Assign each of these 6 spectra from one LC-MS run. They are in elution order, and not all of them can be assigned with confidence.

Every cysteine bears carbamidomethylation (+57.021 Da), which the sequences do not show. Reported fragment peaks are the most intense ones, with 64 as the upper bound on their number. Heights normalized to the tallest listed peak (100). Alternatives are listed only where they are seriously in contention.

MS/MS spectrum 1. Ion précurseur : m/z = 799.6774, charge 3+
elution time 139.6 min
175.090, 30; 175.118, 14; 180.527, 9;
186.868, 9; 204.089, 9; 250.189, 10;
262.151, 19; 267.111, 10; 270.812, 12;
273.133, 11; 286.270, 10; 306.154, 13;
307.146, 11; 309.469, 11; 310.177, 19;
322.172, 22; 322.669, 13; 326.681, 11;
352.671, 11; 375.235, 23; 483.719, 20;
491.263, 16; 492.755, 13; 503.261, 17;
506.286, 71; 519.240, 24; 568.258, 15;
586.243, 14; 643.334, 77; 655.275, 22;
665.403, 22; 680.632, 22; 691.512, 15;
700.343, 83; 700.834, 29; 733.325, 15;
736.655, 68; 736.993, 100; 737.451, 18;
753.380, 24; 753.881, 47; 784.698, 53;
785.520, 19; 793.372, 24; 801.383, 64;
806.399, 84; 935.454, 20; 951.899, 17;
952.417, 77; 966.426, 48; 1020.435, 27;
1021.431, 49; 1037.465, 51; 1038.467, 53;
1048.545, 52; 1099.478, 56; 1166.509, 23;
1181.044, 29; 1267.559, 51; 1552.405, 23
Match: GMPAHFSDSAQTEACYHMLSR as its M+1 isotope (low, 60%); or (ac)-M(ox)PAHFSDSAQTEACYHMLSR (very low, 30%)
More than one sequence is compatible with the scan.
Neutral mass: 2396.010 Da (M+1 peak)
Interpreted peaks (top candidate):
175.090, 30 ?; 175.118, 14 y1; 180.527, 9 ?;
186.868, 9 ?; 204.089, 9 ?; 250.189, 10 ?;
262.151, 19 y2; 267.111, 10 ?; 270.812, 12 ?;
273.133, 11 ?; 286.270, 10 ?; 306.154, 13 int PAH;
307.146, 11 ?; 309.469, 11 ?; 310.177, 19 ?;
322.172, 22 y5²⁺; 322.669, 13 ?; 326.681, 11 ?;
352.671, 11 ?; 375.235, 23 y3; 483.719, 20 y7²⁺;
491.263, 16 ?; 492.755, 13 ?; 503.261, 17 ?;
506.286, 71 ?; 519.240, 24 y8²⁺; 568.258, 15 ?;
586.243, 14 ?; 643.334, 77 y5; 655.275, 22 ?;
665.403, 22 ?; 680.632, 22 ?; 691.512, 15 ?;
700.343, 83 ?; 700.834, 29 ?; 733.325, 15 ?;
736.655, 68 y19³⁺; 736.993, 100 y19³⁺ iso1; 737.451, 18 ?;
753.380, 24 ?; 753.881, 47 ?; 784.698, 53 ?;
785.520, 19 ?; 793.372, 24 ?; 801.383, 64 ?;
806.399, 84 y6; 935.454, 20 ?; 951.899, 17 y16²⁺;
952.417, 77 ?; 966.426, 48 y7; 1020.435, 27 y17²⁺;
1021.431, 49 ?; 1037.465, 51 y8; 1038.467, 53 y8 iso1;
1048.545, 52 ?; 1099.478, 56 ?; 1166.509, 23 y9;
1181.044, 29 ?; 1267.559, 51 y10; 1552.405, 23 ?

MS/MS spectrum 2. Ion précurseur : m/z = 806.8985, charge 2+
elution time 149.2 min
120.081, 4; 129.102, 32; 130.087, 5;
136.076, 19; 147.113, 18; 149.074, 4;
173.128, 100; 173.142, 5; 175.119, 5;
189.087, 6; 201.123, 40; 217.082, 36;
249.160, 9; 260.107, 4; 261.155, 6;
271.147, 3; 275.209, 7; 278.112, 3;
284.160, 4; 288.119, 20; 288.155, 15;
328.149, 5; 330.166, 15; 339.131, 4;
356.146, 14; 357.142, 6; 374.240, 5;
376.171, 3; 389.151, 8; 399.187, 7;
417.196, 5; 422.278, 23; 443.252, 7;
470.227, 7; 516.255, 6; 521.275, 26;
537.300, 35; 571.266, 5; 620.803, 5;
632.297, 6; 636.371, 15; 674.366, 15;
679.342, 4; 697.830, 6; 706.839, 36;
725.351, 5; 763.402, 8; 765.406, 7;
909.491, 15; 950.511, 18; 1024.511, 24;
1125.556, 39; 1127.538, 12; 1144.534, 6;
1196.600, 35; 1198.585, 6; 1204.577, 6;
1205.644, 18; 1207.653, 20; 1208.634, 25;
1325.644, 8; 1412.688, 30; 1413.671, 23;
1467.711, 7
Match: SISEATDCLVDFKK (high, 99%)
Monoisotopic mass: 1611.7814 Da
Protein match: BRCA1-A complex subunit RAP80 (UIMC1, Q96RL1)
Neutral mass: 1611.782 Da
Interpreted peaks:
120.081, 4 imm F; 129.102, 32 y1-H2O; 130.087, 5 y1-NH3;
136.076, 19 ?; 147.113, 18 y1; 149.074, 4 ?;
173.128, 100 a2; 173.142, 5 ?; 175.119, 5 ?;
189.087, 6 int SE-CO; 201.123, 40 b2; 217.082, 36 int SE;
249.160, 9 ?; 260.107, 4 ?; 261.155, 6 ?;
271.147, 3 ?; 275.209, 7 y2; 278.112, 3 ?;
284.160, 4 ?; 288.119, 20 int SEA; 288.155, 15 b3;
328.149, 5 ?; 330.166, 15 int ISE; 339.131, 4 ?;
356.146, 14 ?; 357.142, 6 ?; 374.240, 5 ?;
376.171, 3 ?; 389.151, 8 int DCL; 399.187, 7 b4-H2O;
417.196, 5 b4; 422.278, 23 y3; 443.252, 7 ?;
470.227, 7 b5-H2O; 516.255, 6 ?; 521.275, 26 ?;
537.300, 35 y4; 571.266, 5 b6-H2O; 620.803, 5 ?;
632.297, 6 ?; 636.371, 15 y5; 674.366, 15 ?;
679.342, 4 ?; 697.830, 6 y12-H2O²⁺; 706.839, 36 y12²⁺;
725.351, 5 ?; 763.402, 8 ?; 765.406, 7 ?;
909.491, 15 y7; 950.511, 18 ?; 1024.511, 24 y8;
1125.556, 39 y9; 1127.538, 12 ?; 1144.534, 6 ?;
1196.600, 35 y10; 1198.585, 6 ?; 1204.577, 6 ?;
1205.644, 18 ?; 1207.653, 20 ?; 1208.634, 25 ?;
1325.644, 8 y11; 1412.688, 30 y12; 1413.671, 23 ?;
1467.711, 7 ?

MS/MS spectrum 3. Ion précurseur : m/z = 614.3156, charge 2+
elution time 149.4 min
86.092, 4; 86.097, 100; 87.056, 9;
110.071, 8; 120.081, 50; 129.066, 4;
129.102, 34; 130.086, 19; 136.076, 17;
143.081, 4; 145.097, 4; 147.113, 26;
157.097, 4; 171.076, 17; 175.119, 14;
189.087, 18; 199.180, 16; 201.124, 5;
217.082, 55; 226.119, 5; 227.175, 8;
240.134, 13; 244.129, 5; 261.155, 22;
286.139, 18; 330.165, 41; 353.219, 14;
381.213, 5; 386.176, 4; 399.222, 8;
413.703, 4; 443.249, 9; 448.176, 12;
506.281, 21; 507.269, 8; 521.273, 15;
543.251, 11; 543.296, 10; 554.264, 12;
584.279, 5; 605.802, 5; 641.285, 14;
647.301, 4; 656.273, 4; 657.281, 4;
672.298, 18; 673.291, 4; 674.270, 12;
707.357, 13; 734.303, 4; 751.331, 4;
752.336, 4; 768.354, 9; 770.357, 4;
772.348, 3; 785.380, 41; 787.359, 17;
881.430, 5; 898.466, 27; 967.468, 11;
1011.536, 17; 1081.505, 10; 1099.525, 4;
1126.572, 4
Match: Q(deam)SNLLQPQGNK (very low, 30%); or anything else (medium, 70%)
Neutral mass: 1226.617 Da
Interpreted peaks:
86.092, 4 ?; 86.097, 100 imm L/I; 87.056, 9 imm N;
110.071, 8 ?; 120.081, 50 ?; 129.066, 4 ?;
129.102, 34 y1-H2O; 130.086, 19 y1-NH3; 136.076, 17 ?;
143.081, 4 ?; 145.097, 4 ?; 147.113, 26 y1;
157.097, 4 ?; 171.076, 17 ?; 175.119, 14 ?;
189.087, 18 a2; 199.180, 16 ?; 201.124, 5 ?;
217.082, 55 b2; 226.119, 5 ?; 227.175, 8 ?;
240.134, 13 ?; 244.129, 5 y2-NH3; 261.155, 22 y2;
286.139, 18 ?; 330.165, 41 ?; 353.219, 14 ?;
381.213, 5 ?; 386.176, 4 ?; 399.222, 8 ?;
413.703, 4 ?; 443.249, 9 ?; 448.176, 12 ?;
506.281, 21 y9²⁺; 507.269, 8 ?; 521.273, 15 ?;
543.251, 11 ?; 543.296, 10 y5; 554.264, 12 ?;
584.279, 5 ?; 605.802, 5 precursor-NH3²⁺; 641.285, 14 ?;
647.301, 4 ?; 656.273, 4 ?; 657.281, 4 ?;
672.298, 18 ?; 673.291, 4 ?; 674.270, 12 ?;
707.357, 13 ?; 734.303, 4 ?; 751.331, 4 ?;
752.336, 4 ?; 768.354, 9 ?; 770.357, 4 ?;
772.348, 3 ?; 785.380, 41 ?; 787.359, 17 ?;
881.430, 5 ?; 898.466, 27 ?; 967.468, 11 b9;
1011.536, 17 ?; 1081.505, 10 ?; 1099.525, 4 ?;
1126.572, 4 ?

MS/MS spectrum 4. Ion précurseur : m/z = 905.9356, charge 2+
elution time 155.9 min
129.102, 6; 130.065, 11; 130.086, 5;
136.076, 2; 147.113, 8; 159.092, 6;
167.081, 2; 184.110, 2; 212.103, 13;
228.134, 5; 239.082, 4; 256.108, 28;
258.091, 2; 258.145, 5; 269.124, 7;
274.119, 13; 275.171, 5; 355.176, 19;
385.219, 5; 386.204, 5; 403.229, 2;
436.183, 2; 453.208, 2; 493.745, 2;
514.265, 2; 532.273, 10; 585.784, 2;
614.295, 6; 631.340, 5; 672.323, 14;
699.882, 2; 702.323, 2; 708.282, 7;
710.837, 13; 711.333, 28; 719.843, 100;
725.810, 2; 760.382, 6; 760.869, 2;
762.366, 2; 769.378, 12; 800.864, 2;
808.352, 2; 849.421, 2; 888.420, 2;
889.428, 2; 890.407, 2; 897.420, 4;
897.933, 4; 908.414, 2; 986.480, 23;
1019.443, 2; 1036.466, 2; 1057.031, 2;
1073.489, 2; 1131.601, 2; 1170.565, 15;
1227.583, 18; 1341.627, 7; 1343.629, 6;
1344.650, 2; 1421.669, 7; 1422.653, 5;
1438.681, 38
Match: WSVPNGPSPEEVEQQK (high, 99%)
Monoisotopic mass: 1809.8533 Da
Protein match: Vasodilator-stimulated phosphoprotein (VASP, P50552)
Neutral mass: 1809.857 Da
Interpreted peaks:
129.102, 6 y1-H2O; 130.065, 11 ?; 130.086, 5 y1-NH3;
136.076, 2 ?; 147.113, 8 y1; 159.092, 6 imm W;
167.081, 2 ?; 184.110, 2 ?; 212.103, 13 int PN;
228.134, 5 ?; 239.082, 4 ?; 256.108, 28 b2-H2O;
258.091, 2 ?; 258.145, 5 y2-NH3; 269.124, 7 int PNG;
274.119, 13 b2; 275.171, 5 y2; 355.176, 19 b3-H2O;
385.219, 5 y3-H2O; 386.204, 5 y3-NH3; 403.229, 2 y3;
436.183, 2 ?; 453.208, 2 int PNGPS; 493.745, 2 y8²⁺;
514.265, 2 y4-H2O; 532.273, 10 y4; 585.784, 2 y10²⁺;
614.295, 6 y11²⁺; 631.340, 5 y5; 672.323, 14 ?;
699.882, 2 ?; 702.323, 2 ?; 708.282, 7 ?;
710.837, 13 y13-H2O²⁺; 711.333, 28 y13-NH3²⁺; 719.843, 100 y13²⁺;
725.810, 2 ?; 760.382, 6 y6; 760.869, 2 y14-NH3²⁺;
762.366, 2 ?; 769.378, 12 y14²⁺; 800.864, 2 ?;
808.352, 2 ?; 849.421, 2 ?; 888.420, 2 ?;
889.428, 2 y7; 890.407, 2 ?; 897.420, 4 precursor-NH3²⁺;
897.933, 4 ?; 908.414, 2 ?; 986.480, 23 y8;
1019.443, 2 ?; 1036.466, 2 ?; 1057.031, 2 ?;
1073.489, 2 ?; 1131.601, 2 ?; 1170.565, 15 y10;
1227.583, 18 y11; 1341.627, 7 y12; 1343.629, 6 ?;
1344.650, 2 ?; 1421.669, 7 ?; 1422.653, 5 ?;
1438.681, 38 y13

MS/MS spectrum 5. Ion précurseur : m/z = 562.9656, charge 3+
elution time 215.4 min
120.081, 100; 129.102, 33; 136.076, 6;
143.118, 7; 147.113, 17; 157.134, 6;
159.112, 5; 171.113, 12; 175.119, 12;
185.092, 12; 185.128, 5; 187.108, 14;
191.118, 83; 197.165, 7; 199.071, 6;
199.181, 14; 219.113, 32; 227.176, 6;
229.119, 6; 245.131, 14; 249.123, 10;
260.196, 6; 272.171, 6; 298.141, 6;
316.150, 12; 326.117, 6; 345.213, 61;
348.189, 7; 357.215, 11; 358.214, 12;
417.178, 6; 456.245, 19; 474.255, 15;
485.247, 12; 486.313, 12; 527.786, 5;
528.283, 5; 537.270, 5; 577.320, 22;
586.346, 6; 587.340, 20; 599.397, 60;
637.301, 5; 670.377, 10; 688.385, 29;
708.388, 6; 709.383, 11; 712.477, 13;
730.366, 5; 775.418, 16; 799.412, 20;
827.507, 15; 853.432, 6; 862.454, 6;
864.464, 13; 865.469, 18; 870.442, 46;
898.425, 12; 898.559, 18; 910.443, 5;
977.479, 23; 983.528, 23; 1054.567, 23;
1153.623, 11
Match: AFESVVAIANSLHNSK (high, 99%)
Monoisotopic mass: 1685.8737 Da
Protein match: Dedicator of cytokinesis protein 8 (DOCK8, Q8NF50)
Neutral mass: 1685.875 Da
Interpreted peaks:
120.081, 100 imm F; 129.102, 33 y1-H2O; 136.076, 6 ?;
143.118, 7 int VA-CO; 147.113, 17 y1; 157.134, 6 int AI-CO;
159.112, 5 int SV-CO; 171.113, 12 int VA; 175.119, 12 ?;
185.092, 12 ?; 185.128, 5 int AI; 187.108, 14 int SV;
191.118, 83 a2; 197.165, 7 ?; 199.071, 6 ?;
199.181, 14 ?; 219.113, 32 b2; 227.176, 6 ?;
229.119, 6 ?; 245.131, 14 ?; 249.123, 10 ?;
260.196, 6 ?; 272.171, 6 ?; 298.141, 6 int ESV-H2O;
316.150, 12 int ESV; 326.117, 6 ?; 345.213, 61 ?;
348.189, 7 y3; 357.215, 11 int SVVA; 358.214, 12 ?;
417.178, 6 b4-H2O; 456.245, 19 ?; 474.255, 15 ?;
485.247, 12 y4; 486.313, 12 ?; 527.786, 5 y10²⁺;
528.283, 5 y10²⁺ iso1; 537.270, 5 ?; 577.320, 22 y11²⁺;
586.346, 6 ?; 587.340, 20 ?; 599.397, 60 ?;
637.301, 5 ?; 670.377, 10 y13²⁺; 688.385, 29 ?;
708.388, 6 ?; 709.383, 11 ?; 712.477, 13 ?;
730.366, 5 ?; 775.418, 16 ?; 799.412, 20 y7;
827.507, 15 ?; 853.432, 6 ?; 862.454, 6 ?;
864.464, 13 ?; 865.469, 18 ?; 870.442, 46 y8;
898.425, 12 ?; 898.559, 18 ?; 910.443, 5 ?;
977.479, 23 ?; 983.528, 23 y9; 1054.567, 23 y10;
1153.623, 11 ?
Likely interfering peptide: KLLMLIDSSTLEPTK, 3+, precursor 563.66. Ions: y3 345.213, y4 474.255, b4 486.313, y5 587.340, b5 599.397, y6 688.385, b6 712.477, y7 775.418, b7 827.507, y8 862.454, y9 977.479

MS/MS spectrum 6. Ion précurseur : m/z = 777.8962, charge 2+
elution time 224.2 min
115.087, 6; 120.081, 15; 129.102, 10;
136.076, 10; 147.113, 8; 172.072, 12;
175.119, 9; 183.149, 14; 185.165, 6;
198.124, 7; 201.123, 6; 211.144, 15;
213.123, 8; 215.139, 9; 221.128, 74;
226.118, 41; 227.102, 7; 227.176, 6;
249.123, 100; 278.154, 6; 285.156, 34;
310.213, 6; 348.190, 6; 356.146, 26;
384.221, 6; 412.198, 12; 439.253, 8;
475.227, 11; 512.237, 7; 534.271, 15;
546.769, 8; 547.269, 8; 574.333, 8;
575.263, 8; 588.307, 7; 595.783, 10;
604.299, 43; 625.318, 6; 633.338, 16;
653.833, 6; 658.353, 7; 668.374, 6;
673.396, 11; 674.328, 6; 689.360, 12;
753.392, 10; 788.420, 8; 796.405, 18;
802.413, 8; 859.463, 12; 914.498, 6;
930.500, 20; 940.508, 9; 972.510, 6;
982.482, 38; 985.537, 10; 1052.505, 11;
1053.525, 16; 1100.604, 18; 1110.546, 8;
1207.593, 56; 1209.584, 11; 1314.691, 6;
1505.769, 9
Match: TFVPQWYVQQMK (high, 99%)
Monoisotopic mass: 1553.7701 Da
Protein match: Zinc finger CCCH-type antiviral protein 1 (ZC3HAV1, Q7Z2W4)
Neutral mass: 1553.778 Da
Interpreted peaks:
115.087, 6 ?; 120.081, 15 imm F; 129.102, 10 y1-H2O;
136.076, 10 imm Y; 147.113, 8 y1; 172.072, 12 ?;
175.119, 9 ?; 183.149, 14 ?; 185.165, 6 ?;
198.124, 7 int PQ-CO; 201.123, 6 ?; 211.144, 15 ?;
213.123, 8 ?; 215.139, 9 ?; 221.128, 74 a2;
226.118, 41 int PQ; 227.102, 7 ?; 227.176, 6 ?;
249.123, 100 b2; 278.154, 6 y2; 285.156, 34 ?;
310.213, 6 ?; 348.190, 6 b3; 356.146, 26 ?;
384.221, 6 ?; 412.198, 12 int PQW; 439.253, 8 ?;
475.227, 11 ?; 512.237, 7 ?; 534.271, 15 y4;
546.769, 8 ?; 547.269, 8 ?; 574.333, 8 ?;
575.263, 8 int PQWY; 588.307, 7 ?; 595.783, 10 y9-NH3²⁺;
604.299, 43 y9²⁺; 625.318, 6 ?; 633.338, 16 y5;
653.833, 6 y10²⁺; 658.353, 7 ?; 668.374, 6 ?;
673.396, 11 ?; 674.328, 6 int PQWYV; 689.360, 12 ?;
753.392, 10 ?; 788.420, 8 ?; 796.405, 18 y6;
802.413, 8 ?; 859.463, 12 ?; 914.498, 6 ?;
930.500, 20 ?; 940.508, 9 ?; 972.510, 6 ?;
982.482, 38 y7; 985.537, 10 ?; 1052.505, 11 ?;
1053.525, 16 ?; 1100.604, 18 ?; 1110.546, 8 y8;
1207.593, 56 y9; 1209.584, 11 ?; 1314.691, 6 ?;
1505.769, 9 ?

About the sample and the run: Biological source: Homo sapiens. The sample: material: peripheral blood mononuclear cell nuclear extract; treatment: none (nuclear proteome); extract: nuclear extract, FASP digest; method: label-free, SAX fractionation; fraction: SAX pH 8. Peptide fragmentation: HCD.